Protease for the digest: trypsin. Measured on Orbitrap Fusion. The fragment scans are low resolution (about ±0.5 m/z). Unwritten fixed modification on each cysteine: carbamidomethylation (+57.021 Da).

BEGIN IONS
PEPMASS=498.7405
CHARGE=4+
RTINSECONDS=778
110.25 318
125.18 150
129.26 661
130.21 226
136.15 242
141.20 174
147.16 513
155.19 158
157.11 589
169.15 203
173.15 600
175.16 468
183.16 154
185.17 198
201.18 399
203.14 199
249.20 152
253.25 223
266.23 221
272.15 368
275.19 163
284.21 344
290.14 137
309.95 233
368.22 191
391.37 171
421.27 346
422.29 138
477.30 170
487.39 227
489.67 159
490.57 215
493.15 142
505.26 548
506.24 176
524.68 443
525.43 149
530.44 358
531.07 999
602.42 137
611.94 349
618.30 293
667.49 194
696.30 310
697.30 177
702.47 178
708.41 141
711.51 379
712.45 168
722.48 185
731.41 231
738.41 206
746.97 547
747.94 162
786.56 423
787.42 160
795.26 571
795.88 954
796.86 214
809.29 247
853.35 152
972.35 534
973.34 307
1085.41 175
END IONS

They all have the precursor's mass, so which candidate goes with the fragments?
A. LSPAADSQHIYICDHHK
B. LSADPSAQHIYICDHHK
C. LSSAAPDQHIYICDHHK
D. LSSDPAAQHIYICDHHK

D, namely LSSDPAAQHIYICDHHK.

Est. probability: 0.99
Interpreted peaks: 110.25 is Imm-H, 136.15 is Imm-Y, 147.16 is y1, 173.15 is a2, 183.16 is b2-H2O, 201.18 is b2, 266.23 is y2-H2O, 284.21 is y2, 421.27 is y3, 422.29 is y3+i, 611.94 is y9(2+), 696.30 is y5, 697.30 is y5+i, 702.47 is y11-H2O(2+), 711.51 is y11(2+), 746.97 is y12(2+), 786.56 is b14(2+), 795.88 is y13(2+), 809.29 is y6, 853.35 is y14(2+), 972.35 is y7, 973.34 is y7+i, 1085.41 is y8